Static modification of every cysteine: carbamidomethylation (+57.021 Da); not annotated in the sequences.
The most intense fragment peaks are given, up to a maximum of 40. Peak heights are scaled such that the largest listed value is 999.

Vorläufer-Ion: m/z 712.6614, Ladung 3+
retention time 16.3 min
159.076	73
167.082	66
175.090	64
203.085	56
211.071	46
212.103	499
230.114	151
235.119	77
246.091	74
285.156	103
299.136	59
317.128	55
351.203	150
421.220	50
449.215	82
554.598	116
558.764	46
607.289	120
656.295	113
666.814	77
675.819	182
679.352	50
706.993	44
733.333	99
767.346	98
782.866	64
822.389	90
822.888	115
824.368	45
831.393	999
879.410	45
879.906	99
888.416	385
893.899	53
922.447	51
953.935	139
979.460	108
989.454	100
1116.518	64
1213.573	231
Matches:
1. GTAMNPVDHPHGGGEGRN(deam)FGK (0.95)
Modifications: deamidation on N18; Calculated mass: 2134.9603 Da; Mass error: +1.0 ppm; Intensity explained: 85%; Neutral mass: 2134.962 Da; Residues the ladder does not order: G1-T2, G13-E15, G16-N18, F19-K21
Labelled peaks:
m/z 159.076: b2
m/z 175.090: internal-AM-CO
m/z 203.085: internal-AM
m/z 212.103: b3-H2O
m/z 230.114: b3
m/z 235.119: internal-HP
m/z 246.091: internal-MN
m/z 317.128: internal-AMN
m/z 351.203: y3
m/z 449.215: internal-PVDH
m/z 558.764: y11(2+)
m/z 607.289: y12(2+)
m/z 666.814: y13-H2O(2+)
m/z 675.819: y13(2+)
m/z 679.352: y6
m/z 706.993: p-NH3(3+)
m/z 733.333: y14(2+)
m/z 782.866: y15(2+)
m/z 822.389: y16-H2O(2+)
m/z 822.888: y16-NH3(2+)
m/z 831.393: y16(2+)
m/z 879.410: y17-H2O(2+)
m/z 879.906: y17-NH3(2+)
m/z 888.416: y17(2+)
m/z 922.447: y9
m/z 953.935: y18(2+)
m/z 979.460: y10
m/z 989.454: y19(2+)
m/z 1116.518: y11
m/z 1213.573: y12

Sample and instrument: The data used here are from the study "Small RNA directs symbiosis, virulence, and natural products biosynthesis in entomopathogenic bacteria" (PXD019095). The analysed material came from Photorhabdus laumondii. The digesting enzyme was trypsin. These spectra were measured on Q Exactive.